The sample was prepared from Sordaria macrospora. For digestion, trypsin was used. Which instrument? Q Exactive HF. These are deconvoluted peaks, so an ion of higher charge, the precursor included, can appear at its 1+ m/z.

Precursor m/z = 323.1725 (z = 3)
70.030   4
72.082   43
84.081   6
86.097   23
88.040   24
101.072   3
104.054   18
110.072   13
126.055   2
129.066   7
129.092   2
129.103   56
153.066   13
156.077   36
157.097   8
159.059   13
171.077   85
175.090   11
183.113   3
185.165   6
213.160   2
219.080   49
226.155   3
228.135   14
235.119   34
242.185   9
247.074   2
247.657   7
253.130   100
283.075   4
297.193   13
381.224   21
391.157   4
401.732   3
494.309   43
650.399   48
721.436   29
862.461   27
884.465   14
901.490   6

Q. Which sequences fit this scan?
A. DMAGVLKPH
P(correct): 99%
Not ruled out: n/a

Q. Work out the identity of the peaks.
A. 156.077 -> y1 +H | 253.130 -> y2 +P | 381.224 -> y3 +K | 494.309 -> y4 +L | 247.657 -> y4 2+ | 297.193 -> y5 2+ +V | 650.399 -> y6 +G | 721.436 -> y7 +A | 247.074 -> b2 +DM | 235.119 -> y2-H2O | 88.040 -> a1 | 219.080 -> a2 | 101.072 -> int. AG-CO | 129.066 -> int. AG | 129.103 -> int. GV-CO | 157.097 -> int. GV | 185.165 -> int. VL-CO | 213.160 -> int. VL | 226.155 -> int. KP | 228.135 -> int. AGV | 242.185 -> int. LK | 72.082 -> V immonium | 84.081 -> K-NH3 immonium | 86.097 -> L/I immonium | 104.054 -> M immonium | 110.072 -> H immonium

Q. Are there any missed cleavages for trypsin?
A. No.